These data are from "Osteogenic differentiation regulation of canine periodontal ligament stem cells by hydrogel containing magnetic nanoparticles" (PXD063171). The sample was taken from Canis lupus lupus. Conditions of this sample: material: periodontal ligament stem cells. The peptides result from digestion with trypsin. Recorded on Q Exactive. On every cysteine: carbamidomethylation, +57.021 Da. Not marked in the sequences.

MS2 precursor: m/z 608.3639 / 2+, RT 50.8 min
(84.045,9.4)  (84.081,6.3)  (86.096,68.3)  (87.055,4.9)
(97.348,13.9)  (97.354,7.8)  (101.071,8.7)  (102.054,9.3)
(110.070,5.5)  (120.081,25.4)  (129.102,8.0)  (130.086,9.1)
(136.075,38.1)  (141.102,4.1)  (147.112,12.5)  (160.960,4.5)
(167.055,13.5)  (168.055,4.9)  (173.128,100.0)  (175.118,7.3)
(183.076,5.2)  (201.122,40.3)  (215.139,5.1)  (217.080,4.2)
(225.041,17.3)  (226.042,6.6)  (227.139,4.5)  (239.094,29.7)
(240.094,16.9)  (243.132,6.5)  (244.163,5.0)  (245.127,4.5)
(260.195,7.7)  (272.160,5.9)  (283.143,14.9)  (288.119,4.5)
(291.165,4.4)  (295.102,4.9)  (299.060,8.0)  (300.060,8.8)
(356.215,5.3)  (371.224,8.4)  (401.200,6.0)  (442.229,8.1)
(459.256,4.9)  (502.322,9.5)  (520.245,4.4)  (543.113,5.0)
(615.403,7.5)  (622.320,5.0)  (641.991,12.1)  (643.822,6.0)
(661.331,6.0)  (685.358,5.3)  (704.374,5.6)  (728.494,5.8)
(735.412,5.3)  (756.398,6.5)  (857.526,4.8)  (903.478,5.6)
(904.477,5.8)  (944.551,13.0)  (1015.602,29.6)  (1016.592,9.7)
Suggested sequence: SIASEIILEIK
Chance of being right: 99%
Mods: none; Molecular formula: C55H98N12O18; Cleavages seen: 8 of 10; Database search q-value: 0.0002
What each peak is:
84.045 → imm(E-H2O)
84.081 → imm(K-NH3)
86.096 → imm(L/I)
102.054 → imm(E)
129.102 → y1-H2O
130.086 → y1-NH3
147.112 → y1
173.128 → a2
201.122 → b2
215.139 → int. EI-CO
217.080 → int. SE
243.132 → int. EI
244.163 → a3
260.195 → y2
272.160 → b3
288.119 → int. ASE
356.215 → int. EII
371.224 → y3-H2O
401.200 → int. IASE
502.322 → y4
615.403 → y5
728.494 → y6
857.526 → y7
944.551 → y8
1015.602 → y9